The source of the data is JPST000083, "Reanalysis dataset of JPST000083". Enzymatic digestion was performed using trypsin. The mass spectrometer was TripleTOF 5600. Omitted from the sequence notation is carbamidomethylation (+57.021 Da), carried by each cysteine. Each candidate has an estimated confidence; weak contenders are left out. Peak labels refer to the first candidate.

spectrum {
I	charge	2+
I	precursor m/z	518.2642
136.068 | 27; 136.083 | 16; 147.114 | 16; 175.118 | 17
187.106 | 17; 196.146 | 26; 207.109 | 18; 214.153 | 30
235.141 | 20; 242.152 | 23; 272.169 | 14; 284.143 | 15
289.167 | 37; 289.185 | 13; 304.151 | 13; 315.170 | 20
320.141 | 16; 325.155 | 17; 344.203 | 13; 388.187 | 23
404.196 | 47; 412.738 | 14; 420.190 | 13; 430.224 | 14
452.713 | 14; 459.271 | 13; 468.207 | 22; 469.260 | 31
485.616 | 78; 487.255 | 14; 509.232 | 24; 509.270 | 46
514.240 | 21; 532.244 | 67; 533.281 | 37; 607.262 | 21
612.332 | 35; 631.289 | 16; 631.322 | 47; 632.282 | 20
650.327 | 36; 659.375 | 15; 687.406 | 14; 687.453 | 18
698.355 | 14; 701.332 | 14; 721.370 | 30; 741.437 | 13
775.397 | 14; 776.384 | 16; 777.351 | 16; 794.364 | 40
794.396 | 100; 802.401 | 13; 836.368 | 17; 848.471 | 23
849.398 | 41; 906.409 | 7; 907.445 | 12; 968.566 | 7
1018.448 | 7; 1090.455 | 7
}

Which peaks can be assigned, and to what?
y1 175.118 | a2 214.153 | b2 242.152 | y2 289.167 | b3-NH3 388.187 | y3 404.196 | b4-NH3 487.255 | y4-H2O 514.240 | y4 532.244 | y5 631.322 | y6-H2O 776.384 | y6-NH3 777.351 | y6 794.364 | y7 907.445

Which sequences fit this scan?
QLYVQDNR, 99%

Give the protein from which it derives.
Dedicator of cytokinesis protein 1 (DOCK1, Q14185), residues 105 to 112.